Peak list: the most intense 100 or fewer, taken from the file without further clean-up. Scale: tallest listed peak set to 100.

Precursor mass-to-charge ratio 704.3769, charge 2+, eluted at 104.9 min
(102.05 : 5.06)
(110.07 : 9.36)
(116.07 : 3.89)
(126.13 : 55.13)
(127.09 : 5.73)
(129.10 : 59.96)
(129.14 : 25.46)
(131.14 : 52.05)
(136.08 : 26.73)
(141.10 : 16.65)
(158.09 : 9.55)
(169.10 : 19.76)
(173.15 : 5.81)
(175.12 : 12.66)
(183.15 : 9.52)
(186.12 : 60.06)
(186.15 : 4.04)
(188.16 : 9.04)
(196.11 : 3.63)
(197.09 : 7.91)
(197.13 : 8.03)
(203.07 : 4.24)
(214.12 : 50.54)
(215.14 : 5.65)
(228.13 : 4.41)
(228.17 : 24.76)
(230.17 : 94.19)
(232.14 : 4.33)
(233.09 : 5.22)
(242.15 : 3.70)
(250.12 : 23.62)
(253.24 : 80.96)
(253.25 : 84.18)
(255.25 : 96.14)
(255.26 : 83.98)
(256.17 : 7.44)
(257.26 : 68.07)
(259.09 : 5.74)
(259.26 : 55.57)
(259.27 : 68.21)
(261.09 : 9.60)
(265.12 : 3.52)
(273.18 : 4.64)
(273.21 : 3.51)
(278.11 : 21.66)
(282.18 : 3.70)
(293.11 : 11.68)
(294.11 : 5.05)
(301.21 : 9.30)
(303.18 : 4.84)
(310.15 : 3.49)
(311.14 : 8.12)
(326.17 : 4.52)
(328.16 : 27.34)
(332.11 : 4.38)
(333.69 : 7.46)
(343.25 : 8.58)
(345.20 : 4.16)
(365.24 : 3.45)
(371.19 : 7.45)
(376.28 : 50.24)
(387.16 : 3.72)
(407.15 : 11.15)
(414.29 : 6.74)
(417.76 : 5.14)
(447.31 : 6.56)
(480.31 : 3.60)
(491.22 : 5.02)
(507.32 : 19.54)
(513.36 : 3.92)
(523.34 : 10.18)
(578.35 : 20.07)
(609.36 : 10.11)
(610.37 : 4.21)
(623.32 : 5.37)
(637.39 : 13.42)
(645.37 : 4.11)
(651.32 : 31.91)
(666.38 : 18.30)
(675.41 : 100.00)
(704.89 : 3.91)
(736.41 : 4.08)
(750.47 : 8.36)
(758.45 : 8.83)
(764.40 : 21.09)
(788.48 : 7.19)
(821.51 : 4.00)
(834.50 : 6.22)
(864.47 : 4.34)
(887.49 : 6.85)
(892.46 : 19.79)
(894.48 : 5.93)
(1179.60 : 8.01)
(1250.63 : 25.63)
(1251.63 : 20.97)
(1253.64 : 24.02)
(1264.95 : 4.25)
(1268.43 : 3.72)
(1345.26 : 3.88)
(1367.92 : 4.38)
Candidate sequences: {"NVNYEIPAMK(+229.16)": 0.99}
Mods: a TMT 6/10/11-plex tag on K10
Elemental formula: C60[13C]4H103N14[15N]O18S
Calculated mass: 1406.7431 Da
Intensity explained: 34%
Backbone bonds with an ion: 8 of 9
Source protein: CDK5 regulatory subunit-associated protein 3 (MGAL_10B062209, A0A8B6FUI6)
Location: 126-135
Observed mass: 1406.739 Da
Order not shown by the fragments: N1-V2
Peak labels: {"102.05": "imm(E)", "126.13": "tag reporter", "129.14": "tag reporter", "131.14": "tag reporter", "136.08": "imm(Y)", "186.12": "a2", "196.11": "b2-H2O", "197.09": "b2-NH3", "214.12": "b2", "230.17": "intact tag", "282.18": "IPA internal", "310.15": "b3-H2O", "311.14": "b3-NH3", "328.16": "b3", "376.28": "y1", "407.15": "NYE internal", "491.22": "b4", "507.32": "y2", "578.35": "y3", "675.41": "y4", "788.48": "y5"}

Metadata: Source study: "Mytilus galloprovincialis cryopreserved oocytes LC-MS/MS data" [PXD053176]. The sample analysed here came from Mytilus galloprovincialis. Sample conditions: material: oocytes; multiplexed conditions: seawater control, DMSO 1.5 M, ethylene glycol 1.5 M, each cryoprotectant with flash freezing or monitored slow freezing; fraction: 3. Proteolysis was carried out with trypsin. What were the spectra measured on? LTQ Orbitrap Elite.